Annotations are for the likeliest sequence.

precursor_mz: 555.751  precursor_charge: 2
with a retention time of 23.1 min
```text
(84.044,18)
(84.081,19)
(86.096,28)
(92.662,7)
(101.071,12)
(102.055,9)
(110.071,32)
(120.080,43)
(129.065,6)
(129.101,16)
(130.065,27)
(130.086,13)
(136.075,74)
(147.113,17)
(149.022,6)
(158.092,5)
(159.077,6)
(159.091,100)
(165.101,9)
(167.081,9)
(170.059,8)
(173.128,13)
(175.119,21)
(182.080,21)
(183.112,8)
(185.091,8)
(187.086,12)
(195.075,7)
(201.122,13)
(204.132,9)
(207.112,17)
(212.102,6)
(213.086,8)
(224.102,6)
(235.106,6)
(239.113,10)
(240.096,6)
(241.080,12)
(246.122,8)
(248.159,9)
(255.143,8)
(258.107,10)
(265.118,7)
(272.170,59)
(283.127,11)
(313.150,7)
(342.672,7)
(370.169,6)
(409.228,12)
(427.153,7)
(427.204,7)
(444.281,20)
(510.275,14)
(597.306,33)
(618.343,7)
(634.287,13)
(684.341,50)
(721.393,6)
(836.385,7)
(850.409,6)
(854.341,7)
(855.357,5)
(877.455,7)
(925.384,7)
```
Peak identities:
y1	175.119
y2	272.170
y3	409.228
y4	510.275
y5	597.306
y6	684.341
y6++	342.672
b2	241.080
b3	427.153
y1-NH3	158.092
y2-NH3	255.143
y7-NH3++	427.204
a1	84.044
a2	213.086
Imm-Q	101.071
Imm-E	102.055
Imm-H	110.071
Imm-W	159.091
Match: [Gln->pyro-Glu]-QEWSSTHPR, very high, 99%
Calculated mass: 1109.4890 Da
Explained intensity: 42%
Backbone bonds with an ion: 7 of 8
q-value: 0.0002
Species: Homo sapiens
Precursor neutral mass: 1109.487 Da

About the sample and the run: The sample was prepared from Homo sapiens. Sample details: material: saliva. Proteins were proteolysed with trypsin. Instrument: Q Exactive; fragmentation: HCD.